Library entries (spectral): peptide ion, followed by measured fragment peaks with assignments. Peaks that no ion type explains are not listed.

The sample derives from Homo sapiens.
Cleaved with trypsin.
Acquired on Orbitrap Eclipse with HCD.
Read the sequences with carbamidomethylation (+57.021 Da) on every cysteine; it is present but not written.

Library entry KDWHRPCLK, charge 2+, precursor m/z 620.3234
- 129.100 ... 897 <y1-18>
- 130.084 ... 229 <y1-17>
- 147.111 ... 280 <y1>
- 159.090 ... 282 <immonium W>
- 226.117 ... 359 <b2-18>
- 227.102 ... 187 <b2-17>
- 244.129 ... 369 <b2>
- 258.087 ... 343 <int. PC>
- 260.195 ... 135 <y2>
- 294.165 ... 210 <int. HR>
- 324.143 ... 179 <int. WH>
- 371.170 ... 155 <int. PCL>
- 405.720 ... 144 <y6(2+)>
- 413.181 ... 122 <b3-17>
- 420.216 ... 160 <y3>
- 430.206 ... 142 <b3>
- 480.245 ... 212 <int. WHR>
- 490.245 ... 139 <y7-17(2+)>
- 498.761 ... 671 <y7(2+)>
- 517.276 ... 765 <y4>
- 539.268 ... 157 <a4>
- 547.272 ... 292 <b8(2+)>
- 547.765 ... 263 <y8-17(2+)>
- 556.273 ... 800 <y8(2+)>
- 567.263 ... 242 <b4>
- 611.310 ... 414 <prec-18(2+)>
- 611.808 ... 691 <prec-17(2+)>
- 656.353 ... 270 <y5-17>
- 673.376 ... 623 <y5>
- 723.357 ... 418 <b5>
- 793.401 ... 136 <y6-17>
- 810.431 ... 934 <y6>
- 979.483 ... 139 <y7-17>
- 996.508 ... 1000 <y7>
- 1093.513 ... 152 <b8>
- 1094.516 ... 187 <y8-17>
- 1111.534 ... 832 <y8>
Probability correct: 0.99

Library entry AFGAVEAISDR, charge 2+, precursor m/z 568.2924
- 120.080 ... 466 <immonium F>
- 175.118 ... 269 <y1>
- 191.117 ... 655 <a2>
- 201.123 ... 231 <int. IS>
- 205.097 ... 63 <int. FG>
- 219.112 ... 282 <b2>
- 229.117 ... 122 <int. VE>
- 276.134 ... 442 <b3>
- 319.176 ... 125 <a4>
- 347.175 ... 168 <b4>
- 360.154 ... 60 <y3-17>
- 377.181 ... 142 <y3>
- 490.261 ... 153 <y4>
- 559.289 ... 88 <prec-18(2+)>
- 561.299 ... 395 <y5>
- 672.322 ... 55 <y6-18>
- 690.342 ... 737 <y6>
- 789.411 ... 567 <y7>
- 860.445 ... 132 <y8>
- 917.467 ... 1000 <y9>
Probability correct: 0.99